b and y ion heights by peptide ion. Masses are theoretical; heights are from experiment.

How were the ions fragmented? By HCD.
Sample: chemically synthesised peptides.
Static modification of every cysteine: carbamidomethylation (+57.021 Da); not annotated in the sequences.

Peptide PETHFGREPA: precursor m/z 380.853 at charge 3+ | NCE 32
187.108; 340 y2
227.103; 140 b2
233.108; 110 b4 2+
306.642; 20 b5 2+
328.150; 80 b3
338.674; 50 y6 2+
407.204; 440 y7 2+
413.204; 40 b7 2+
457.728; 100 y8 2+
465.209; 90 b4
472.251; 50 y4
477.725; 50 b8 2+
522.249; 90 y9 2+
529.273; 940 y5
676.341; 1000 y6
813.400; 120 y7

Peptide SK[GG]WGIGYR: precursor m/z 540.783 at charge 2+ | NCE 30
175.119; 70 y1
330.177; 150 b2
338.182; 10 y2
395.204; 130 y3
497.267; 60 y7 2+
508.288; 50 y4
516.257; 110 b3
565.309; 400 y5
573.278; 20 b4
686.362; 40 b5
751.389; 1000 y6
906.447; 10 b7

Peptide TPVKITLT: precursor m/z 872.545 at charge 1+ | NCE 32
199.108; 240 b2
298.176; 510 b3
426.271; 670 b4
539.355; 1000 b5
575.376; 260 y5
640.403; 480 b6
753.487; 450 b7

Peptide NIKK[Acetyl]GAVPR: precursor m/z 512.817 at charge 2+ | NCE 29
175.119; 40 y1
228.134; 200 b2
272.172; 220 y2
335.206; 30 y6 2+
356.229; 60 b3
371.240; 70 y3
399.253; 1000 y7 2+
442.277; 60 y4
455.795; 250 y8 2+
499.299; 740 y5
526.335; 240 b4
583.356; 10 b5
654.393; 10 b6
669.404; 890 y6
753.462; 50 b7
797.499; 740 y7

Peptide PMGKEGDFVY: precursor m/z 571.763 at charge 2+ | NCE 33
182.081; 890 y1
229.101; 240 b2
281.150; 210 y2
286.122; 80 b3
300.644; 20 b6 2+
358.158; 170 b7 2+
414.217; 240 b4
431.692; 540 b8 2+
481.226; 130 b9 2+
543.260; 120 b5
600.281; 120 b6
715.308; 370 b7
857.404; 50 y7
862.376; 1000 b8
914.425; 520 y8
961.445; 290 b9
1045.466; 270 y9

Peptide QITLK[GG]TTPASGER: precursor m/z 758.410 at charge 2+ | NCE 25
175.119; 90 y1
242.150; 190 b2
343.198; 160 b3
361.183; 90 y3
448.215; 70 y4
456.282; 80 b4
519.252; 30 y5
530.773; 280 y9 2+
587.315; 230 y10 2+
616.305; 740 y6
637.839; 550 y11 2+
694.381; 60 y12 2+
698.420; 160 b5
717.353; 420 y7
799.467; 70 b6
818.400; 1000 y8
900.515; 80 b7
1060.538; 580 y9
1173.622; 220 y10
1274.670; 460 y11

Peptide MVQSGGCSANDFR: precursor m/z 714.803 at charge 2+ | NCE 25
175.119; 70 y1
231.116; 410 b2
322.187; 420 y2
359.175; 480 b3
435.182; 30 y7 2+
437.214; 100 y3
446.207; 140 b4
492.204; 20 y9 2+
503.228; 40 b5
535.720; 30 y10 2+
551.257; 180 y4
560.250; 40 b6
599.749; 820 y11 2+
622.294; 160 y5
649.283; 130 y12 2+
709.326; 330 y6
720.280; 40 b7
807.312; 10 b8
869.357; 140 y7
878.349; 20 b9
926.378; 280 y8
983.400; 540 y9
992.392; 10 b10
1070.432; 1000 y10
1107.419; 30 b11
1198.491; 360 y11
1254.488; 10 b12
1297.559; 20 y12

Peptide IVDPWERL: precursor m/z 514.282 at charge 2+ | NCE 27
132.102; 20 y1
213.160; 380 b2
288.203; 20 y2
302.166; 10 y4 2+
328.187; 170 b3
350.692; 250 y5 2+
408.206; 100 y6 2+
417.246; 30 y3
603.325; 80 y4
700.378; 1000 y5
815.405; 840 y6
896.462; 20 b7
914.473; 160 y7

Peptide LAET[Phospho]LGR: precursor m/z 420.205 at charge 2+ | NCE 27
175.119; 90 y1
185.128; 810 b2
232.140; 390 y2
314.171; 70 b3
328.144; 70 y5 2+
345.224; 330 y3
363.663; 220 y6 2+
526.238; 110 y4
655.281; 510 y5
726.318; 1000 y6

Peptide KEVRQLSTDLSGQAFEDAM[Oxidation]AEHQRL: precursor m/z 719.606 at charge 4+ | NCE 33
132.102; 20 y1
258.145; 30 b2
277.164; 90 y4 2+
288.203; 170 y2
321.190; 20 b5 2+
341.685; 10 y5 2+
357.213; 20 b3
377.204; 40 y6 2+
377.732; 80 b6 2+
416.262; 310 y3
421.248; 100 b7 2+
450.721; 80 y7 2+
454.875; 10 y11 3+
471.772; 80 b8 2+
486.240; 160 y8 2+
505.270; 20 b14 3+
529.285; 1000 b9 2+
543.753; 140 y9 2+
553.320; 400 y4
585.828; 260 b10 2+
608.275; 160 y10 2+
629.344; 170 b11 2+
641.373; 30 b5
657.854; 100 b12 2+
681.809; 260 y11 2+
682.363; 170 y5
717.328; 270 y12 2+
721.884; 150 b13 2+
753.400; 240 y6
757.402; 130 b14 2+
781.357; 40 y13 2+
809.868; 150 y14 2+
830.936; 20 b15 2+
841.489; 40 b7
853.384; 170 y15 2+
873.426; 20 y23 3+
895.458; 20 b16 2+
900.436; 70 y7
909.926; 30 y16 2+
916.440; 10 y24 3+
942.537; 20 b8
952.971; 30 b17 2+
967.439; 10 y17 2+
971.473; 70 y8
988.490; 20 b18 2+
1057.564; 190 b9
1086.500; 80 y9
1170.648; 30 b10
1215.542; 40 y10

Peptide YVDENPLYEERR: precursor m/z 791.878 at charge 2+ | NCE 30
175.119; 210 y1
263.139; 70 b2
331.220; 160 y2
460.263; 60 y3
481.756; 180 y7 2+
538.778; 370 y8 2+
603.299; 1000 y9 2+
660.813; 190 y10 2+
752.369; 50 y5
962.505; 70 y7
1408.638; 60 b11

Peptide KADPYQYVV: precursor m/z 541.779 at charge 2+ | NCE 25
118.086; 220 y1
217.155; 200 y2
315.166; 70 b3
352.174; 260 b6 2+
380.218; 40 y3
412.219; 10 b4
433.706; 400 b7 2+
483.240; 190 b8 2+
508.277; 10 y4
575.282; 50 b5
703.341; 620 b6
768.393; 20 y6
866.404; 1000 b7
965.473; 380 b8

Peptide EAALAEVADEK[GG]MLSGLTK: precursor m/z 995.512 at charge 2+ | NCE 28
147.113; 50 y1
201.087; 120 b2
248.160; 110 y2
272.124; 370 b3
385.208; 240 b4
418.266; 150 y4
456.245; 210 b5
505.298; 230 y5
585.288; 300 b6
618.382; 160 y6
684.356; 170 b7
703.371; 50 y12 2+
749.423; 190 y7
755.393; 70 b8
767.893; 60 y13 2+
803.411; 200 y14 2+
859.953; 110 y15 2+
870.420; 30 b9
895.472; 140 y16 2+
991.560; 160 y8
999.463; 40 b10
1120.603; 180 y9
1235.630; 480 y10
1241.601; 50 b11
1306.667; 1000 y11
1372.641; 30 b12
1405.736; 470 y12
1485.725; 50 b13
1534.778; 390 y13
1605.815; 350 y14

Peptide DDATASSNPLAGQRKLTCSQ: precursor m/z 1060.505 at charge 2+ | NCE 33
147.076; 196 y1
231.061; 706 b2
234.108; 392 y2
302.098; 1000 b3
394.139; 294 y3
403.146; 863 b4
474.183; 392 b5
495.187; 255 y4
561.215; 314 b6
574.796; 59 y10 2+
608.271; 78 y5
631.338; 20 y11 2+
648.247; 78 b7
679.864; 667 y12 2+
736.366; 177 y6
736.886; 235 y13 2+
762.290; 78 b8
780.402; 177 y14 2+
813.416; 157 b16 2+
823.918; 333 y15 2+
859.436; 235 y16 2+
863.940; 118 b17 2+
892.467; 274 y7
909.960; 157 y17 2+
943.955; 39 b18 2+
945.479; 373 y18 2+
972.427; 39 b10
987.471; 39 b19 2+
1002.992; 137 y19 2+
1020.526; 137 y8
1077.547; 902 y9
1148.584; 608 y10
1261.668; 137 y11
1358.721; 941 y12
1384.645; 20 b14
1472.764; 78 y13
1512.740; 20 b15